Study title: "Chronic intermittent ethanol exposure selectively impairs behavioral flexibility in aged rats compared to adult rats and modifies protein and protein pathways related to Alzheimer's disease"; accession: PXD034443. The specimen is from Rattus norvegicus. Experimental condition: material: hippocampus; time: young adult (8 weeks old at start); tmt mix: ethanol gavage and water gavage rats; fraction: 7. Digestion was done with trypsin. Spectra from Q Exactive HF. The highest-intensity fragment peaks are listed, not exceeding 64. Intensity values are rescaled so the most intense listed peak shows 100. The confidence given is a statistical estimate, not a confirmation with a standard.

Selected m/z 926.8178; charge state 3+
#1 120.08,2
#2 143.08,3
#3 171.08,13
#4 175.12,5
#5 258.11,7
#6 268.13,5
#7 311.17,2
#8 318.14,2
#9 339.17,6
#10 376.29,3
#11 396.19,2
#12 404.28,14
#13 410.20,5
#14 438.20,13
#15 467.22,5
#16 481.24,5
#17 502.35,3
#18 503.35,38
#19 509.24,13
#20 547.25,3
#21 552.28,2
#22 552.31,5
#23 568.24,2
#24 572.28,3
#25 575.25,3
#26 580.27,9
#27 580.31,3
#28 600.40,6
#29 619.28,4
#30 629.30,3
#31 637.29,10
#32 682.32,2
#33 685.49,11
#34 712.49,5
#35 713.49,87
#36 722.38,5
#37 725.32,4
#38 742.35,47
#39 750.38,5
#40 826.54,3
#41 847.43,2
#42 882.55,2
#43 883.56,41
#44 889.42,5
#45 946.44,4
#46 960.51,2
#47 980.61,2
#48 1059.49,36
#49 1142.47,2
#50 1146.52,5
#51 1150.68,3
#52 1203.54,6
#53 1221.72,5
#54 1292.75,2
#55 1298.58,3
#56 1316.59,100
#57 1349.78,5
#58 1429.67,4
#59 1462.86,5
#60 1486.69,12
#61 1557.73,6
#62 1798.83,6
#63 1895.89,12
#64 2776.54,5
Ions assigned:
175.12: y1 +R
572.28: y5
629.30: y6 +G
742.35: y7 +P[+15.9949]
889.42: y8 +F
946.44: y9 +G
1059.49: y10 +P[+15.9949]
1146.52: y11 +S
1203.54: y12 +G
1316.59: y13 +P[+15.9949]
1429.67: y14 +L
1486.69: y15 +G
1557.73: y16 +A
1798.83: y19 +P[+15.9949]GA
1895.89: y20 +P
404.28: b1 +[+304.2071]-V
503.35: b2 +V
600.40: b3 +P
713.49: b4 +L
826.54: b5 +P[+15.9949]
883.56: b6 +G
980.61: b7 +P
1150.68: b9 +P[+15.9949]G
1221.72: b10 +A
1292.75: b11 +A
1349.78: b12 +G
1462.86: b13 +L
725.32: y7-17
1298.58: y13-18
376.29: a1
685.49: a4
143.08: internal-AA
171.08: internal-P[+15.9949]G
258.11: internal-P[+15.9949]GS
268.13: internal-P[+15.9949]GP
318.14: internal-P[+15.9949]GF
339.17: internal-PP[+15.9949]GA
396.19: internal-P[+15.9949]GPQ
410.20: internal-PP[+15.9949]GAA
438.20: internal-P[+15.9949]GPP[+15.9949]G
467.22: internal-PP[+15.9949]GAAG
509.24: internal-P[+15.9949]GPP[+15.9949]GA
568.24: internal-P[+15.9949]GPQGD
575.25: internal-P[+15.9949]GSP[+15.9949]GF
120.08: immonium F
Candidate peptides:
- [+304.2071]-VVPLP[+15.9949]GPP[+15.9949]GAAGLP[+15.9949]GSP[+15.9949]GFP[+15.9949]GPQGDR (moderate)
Neutral mass: 2777.432 Da